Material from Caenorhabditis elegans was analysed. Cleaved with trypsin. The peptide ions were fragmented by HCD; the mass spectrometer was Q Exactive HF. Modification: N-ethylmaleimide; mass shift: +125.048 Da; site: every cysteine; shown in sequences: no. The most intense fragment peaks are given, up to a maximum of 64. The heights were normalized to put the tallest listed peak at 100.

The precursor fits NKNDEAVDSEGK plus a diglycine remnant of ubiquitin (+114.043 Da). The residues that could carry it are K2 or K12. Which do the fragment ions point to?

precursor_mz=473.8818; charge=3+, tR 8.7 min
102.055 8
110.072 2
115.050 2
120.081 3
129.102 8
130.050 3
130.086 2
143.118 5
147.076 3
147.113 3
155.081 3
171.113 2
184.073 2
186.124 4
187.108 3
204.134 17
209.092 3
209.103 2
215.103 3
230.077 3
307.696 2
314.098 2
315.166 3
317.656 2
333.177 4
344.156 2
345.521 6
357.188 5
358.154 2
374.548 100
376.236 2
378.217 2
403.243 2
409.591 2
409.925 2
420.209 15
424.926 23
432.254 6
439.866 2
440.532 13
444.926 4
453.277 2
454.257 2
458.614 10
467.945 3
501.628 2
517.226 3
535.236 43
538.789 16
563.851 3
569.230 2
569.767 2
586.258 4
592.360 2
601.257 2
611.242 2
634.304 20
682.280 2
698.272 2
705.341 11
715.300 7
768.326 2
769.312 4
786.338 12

For y2 at 204.134, y5 at 535.236 and y6 at 634.304, K2 gives a match and placement on K12 gives none. The site of modification is K2; the peptide is NK[GG]NDEAVDSEGK.

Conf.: 99%
Annotated peaks:
147.113: y1
204.134: y2
333.177: y3
420.209: y4
535.236: y5
634.304: y6
317.656: y6++
705.341: y7
357.188: b2
586.258: b4
715.300: b5
358.154: b5++
786.338: b6
129.102: y1-H2O
130.086: y1-NH3
186.124: y2-H2O
187.108: y2-NH3
315.166: y3-H2O
517.226: y5-H2O
569.230: b4-NH3
698.272: b5-NH3
768.326: b6-H2O
769.312: b6-NH3
601.257: internal-K[GG]NDE
102.055: imm E